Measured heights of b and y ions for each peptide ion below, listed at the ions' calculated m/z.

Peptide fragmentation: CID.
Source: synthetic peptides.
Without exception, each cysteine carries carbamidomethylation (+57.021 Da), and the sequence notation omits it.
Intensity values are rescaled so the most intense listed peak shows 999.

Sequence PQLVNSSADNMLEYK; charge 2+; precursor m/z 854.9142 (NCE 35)
[1271.557,999] [y11]
[1157.514,579] [y10]
[1483.710,500] [y13]
[1370.626,490] [y12]
[1070.482,480] [y9]
[797.386,430] [y6]
[912.413,370] [y7]
[339.203,290] [b3]
[983.450,270] [y8]
[552.303,220] [y4]
[438.271,210] [b4]
[1399.652,190] [b13]
[310.176,140] [y2]
[439.219,130] [y3]
[535.745,130] [y9(2+)]
[1270.610,110] [b12]
[683.343,80] [y5]
[639.346,70] [b6]
[1562.716,60] [b14]
[726.378,50] [b7]
[806.388,40] [y14(2+)]
[1026.485,40] [b10]
[742.359,30] [y13(2+)]
[636.282,20] [y11(2+)]
[685.816,10] [y12(2+)]

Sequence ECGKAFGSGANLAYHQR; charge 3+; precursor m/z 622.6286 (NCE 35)
[674.337,999] [y5]
[587.292,968] [y11(2+)]
[603.300,922] [y4]
[696.344,630] [y13(2+)]
[660.826,430] [y12(2+)]
[440.236,369] [y3]
[788.903,277] [y15(2+)]
[596.774,230] [b12(2+)]
[558.781,215] [y10(2+)]
[787.421,215] [y6]
[303.178,200] [y2]
[868.918,184] [y16(2+)]
[451.236,169] [y7(2+)]
[782.354,169] [b15(2+)]
[337.672,154] [y5(2+)]
[394.214,138] [y6(2+)]
[837.356,138] [b8]
[901.464,138] [y7]
[302.154,123] [y4(2+)]
[515.265,123] [y9(2+)]
[540.232,123] [b11(2+)]
[846.383,123] [b16(2+)]
[760.392,92] [y14(2+)]
[486.754,77] [y8(2+)]
[546.234,77] [b5]
[693.302,77] [b6]
[220.622,61] [y3(2+)]
[483.211,61] [b10(2+)]
[273.621,46] [b5(2+)]
[475.197,46] [b4]
[750.324,46] [b7]
[1079.458,46] [b11]
[290.081,31] [b2]
[347.102,31] [b3]
[713.825,31] [b14(2+)]
[965.415,31] [b10]
[1029.522,31] [y9]
[238.102,15] [b4(2+)]
[419.182,15] [b8(2+)]
[447.692,15] [b9(2+)]
[632.293,15] [b13(2+)]
[972.501,15] [y8]
[1116.554,15] [y10]

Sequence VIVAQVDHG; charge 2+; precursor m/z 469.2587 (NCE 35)
[725.419,999] [b7]
[213.160,370] [b2]
[626.289,320] [y6]
[431.743,130] [b8(2+)]
[363.182,120] [y7(2+)]
[312.228,110] [b3]
[555.252,110] [y5]
[427.194,90] [y4]
[383.265,80] [b4]
[214.100,40] [y4(2+)]
[328.125,40] [y3]
[511.324,40] [b5]
[610.392,40] [b6]
[419.725,30] [y8(2+)]
[313.648,20] [y6(2+)]
[838.442,10] [y8]

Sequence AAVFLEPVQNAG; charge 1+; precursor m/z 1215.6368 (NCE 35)
[1140.605,999] [b11]
[585.299,849] [y6]
[1069.568,390] [b10]
[827.466,280] [b8]
[955.525,280] [b9]
[714.342,140] [y7]
[974.494,130] [y9]
[631.345,80] [b6]
[728.398,40] [b7]
[1073.563,40] [y10]
[502.302,20] [b5]
[389.218,10] [b4]
[1144.600,10] [y11]